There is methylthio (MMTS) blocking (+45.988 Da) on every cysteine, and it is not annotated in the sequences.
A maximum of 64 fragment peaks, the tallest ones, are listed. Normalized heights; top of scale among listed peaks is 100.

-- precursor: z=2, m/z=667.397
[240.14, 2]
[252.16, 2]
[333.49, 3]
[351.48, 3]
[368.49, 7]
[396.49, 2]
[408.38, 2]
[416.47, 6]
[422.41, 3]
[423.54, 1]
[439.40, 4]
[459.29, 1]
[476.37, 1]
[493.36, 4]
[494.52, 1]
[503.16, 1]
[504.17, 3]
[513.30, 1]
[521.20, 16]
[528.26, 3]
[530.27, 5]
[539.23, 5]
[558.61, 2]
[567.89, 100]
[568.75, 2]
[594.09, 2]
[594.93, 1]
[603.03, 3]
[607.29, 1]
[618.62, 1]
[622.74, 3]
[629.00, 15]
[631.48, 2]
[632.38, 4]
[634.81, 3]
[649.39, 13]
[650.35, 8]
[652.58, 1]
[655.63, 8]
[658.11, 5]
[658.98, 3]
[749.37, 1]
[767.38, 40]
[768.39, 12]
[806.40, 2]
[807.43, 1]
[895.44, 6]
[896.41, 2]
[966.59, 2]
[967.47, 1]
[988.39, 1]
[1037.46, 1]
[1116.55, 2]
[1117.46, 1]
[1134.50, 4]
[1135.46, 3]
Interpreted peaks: 567.89 y13++, 767.38 y9+, 768.39 y9+ isotope, 895.44 y10+, 539.23 a6+, 1134.50 y13+, 439.40 b5+, 1135.46 y13+ isotope, 528.26 y6+, 806.40 b9+, 896.41 y10+ isotope, 807.43 b9+ isotope
Best candidate: AKPAAKPAAPAAAAK [probable, 90%]
PTMs: none | Molecular formula: C60H104N18O16 | Theoretical neutral mass: 1332.7878 Da | Bonds covered: 4 of 14 | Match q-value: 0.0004 | Source protein: Large ribosomal subunit protein eL22 (BEMITA_LOCUS810, A0A9N9ZZU3) | Residues: 151-165 | Species: Bemisia tabaci | Observed mass: 1332.779 Da

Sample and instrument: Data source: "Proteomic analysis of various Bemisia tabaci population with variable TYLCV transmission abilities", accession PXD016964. This sample is of Bemisia tabaci origin. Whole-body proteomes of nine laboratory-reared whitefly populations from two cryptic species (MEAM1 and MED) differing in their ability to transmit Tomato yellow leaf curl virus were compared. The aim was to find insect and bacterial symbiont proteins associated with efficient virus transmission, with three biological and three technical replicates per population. Recorded for this sample: material: whole adult insects; medium: cotton seedlings. Enzyme used for proteolysis: trypsin. Analysis was carried out on LTQ Orbitrap Velos. Low-resolution MS/MS; allow 0.5 m/z on fragment masses.